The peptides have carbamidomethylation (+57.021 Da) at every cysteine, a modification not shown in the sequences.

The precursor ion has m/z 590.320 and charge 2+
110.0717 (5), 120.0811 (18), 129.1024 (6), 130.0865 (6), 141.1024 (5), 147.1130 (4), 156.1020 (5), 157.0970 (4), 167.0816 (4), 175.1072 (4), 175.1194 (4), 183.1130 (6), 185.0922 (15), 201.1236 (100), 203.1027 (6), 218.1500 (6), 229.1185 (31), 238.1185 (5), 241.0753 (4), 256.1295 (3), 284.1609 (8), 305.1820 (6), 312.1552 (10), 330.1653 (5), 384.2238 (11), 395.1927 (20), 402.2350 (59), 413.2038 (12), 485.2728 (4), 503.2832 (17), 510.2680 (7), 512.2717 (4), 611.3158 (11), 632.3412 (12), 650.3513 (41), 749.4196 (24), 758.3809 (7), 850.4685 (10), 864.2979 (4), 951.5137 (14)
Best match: DITTVFTPSAK [fairly confident]
Formula: C53H86N12O18; Calculated mass: 1178.6183 Da; Species: Homo sapiens; Precursor neutral mass: 1178.625 Da; Order not fixed by the main ion series: D1-I2
Fragment assignments: 120.08 imm(F), 129.10 y1-H2O, 130.09 y1-NH3, 147.11 y1, 157.10 PS-CO internal, 167.08 PS-H2O internal, 175.11 TT-CO internal, 185.09 PS internal, 201.12 a2, 203.10 TT internal, 218.15 y2, 229.12 b2, 238.12 PSA-H2O internal, 256.13 PSA internal, 305.18 y3, 312.16 b3-H2O, 330.17 b3, 384.22 y4-H2O, 402.24 y4, 413.20 b4-H2O, 485.27 y5-H2O, 503.28 y5, 512.27 b5-H2O, 632.34 y6-H2O, 650.35 y6, 749.42 y7, 850.47 y8, 951.51 y9

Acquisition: The sample originates from Homo sapiens. Spectra were acquired by HCD fragmentation.